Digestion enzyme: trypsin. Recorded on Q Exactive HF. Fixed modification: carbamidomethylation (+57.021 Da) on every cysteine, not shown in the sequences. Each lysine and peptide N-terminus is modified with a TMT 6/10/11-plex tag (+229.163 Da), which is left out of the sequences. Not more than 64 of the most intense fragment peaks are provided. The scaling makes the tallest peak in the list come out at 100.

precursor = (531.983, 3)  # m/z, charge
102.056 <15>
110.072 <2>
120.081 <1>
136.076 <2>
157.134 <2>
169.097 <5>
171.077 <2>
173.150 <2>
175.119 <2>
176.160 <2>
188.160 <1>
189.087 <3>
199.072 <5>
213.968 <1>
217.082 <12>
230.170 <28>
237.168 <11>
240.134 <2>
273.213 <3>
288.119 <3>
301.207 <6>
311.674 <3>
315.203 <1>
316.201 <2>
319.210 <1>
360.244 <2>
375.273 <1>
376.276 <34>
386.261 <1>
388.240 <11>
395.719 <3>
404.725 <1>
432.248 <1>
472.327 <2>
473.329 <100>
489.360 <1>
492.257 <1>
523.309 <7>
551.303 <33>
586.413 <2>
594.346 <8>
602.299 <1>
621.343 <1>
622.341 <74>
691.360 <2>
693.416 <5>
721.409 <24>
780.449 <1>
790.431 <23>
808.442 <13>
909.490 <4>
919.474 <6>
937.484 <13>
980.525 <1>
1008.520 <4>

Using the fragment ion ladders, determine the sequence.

The precursor is at m/z 531.983, its charge is 3+, and its neutral mass is 1592.927 Da.

We read the y series from the C-terminus, starting from water plus a proton (19.018):
y1 376.276: +357.258 = K(+229.16)
y2 473.329: +97.053 = P
y3 586.413: +113.084 = L/I
Interval from the last y ion to the full peptide (MH+): 1007.52 = a gap, left open

Here is the b series, read from the N-terminus and starting from a proton (1.007):
b1 301.207: +300.200 = A with the terminal +229.16
b2 388.240: +87.033 = S
b3 551.303: +163.063 = Y
b4 622.341: +71.038 = A
b5 721.409: +99.068 = V
b6 808.442: +87.033 = S
b7 937.484: +129.042 = E
b8 1008.520: +71.036 = A
Subtracting water and the last b ion from MH+: 567.40 = a gap, left open

The matched peptide reads ASYAVSEAIPK and has a calculated mass of 1592.918 Da. The masses do not tell L from I, so that choice is not read from the ladders.

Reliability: high, 99%
Interpreted peaks: {"102.06": "immonium E", "136.08": "immonium Y", "189.09": "int(SE-CO)", "199.07": "int(SE-H2O)", "217.08": "int(SE)", "230.17": "tag ion", "237.17": "y2^2", "273.21": "a1", "288.12": "int(SEA)", "301.21": "b1", "360.24": "a2", "376.28": "y1", "388.24": "b2", "473.33": "y2", "523.31": "a3", "551.30": "b3", "586.41": "y3", "594.35": "a4", "622.34": "b4", "693.42": "a5", "721.41": "b5", "780.45": "a6", "790.43": "b6-H2O", "808.44": "b6", "909.49": "a7", "919.47": "b7-H2O", "937.48": "b7", "980.53": "a8", "1008.52": "b8"}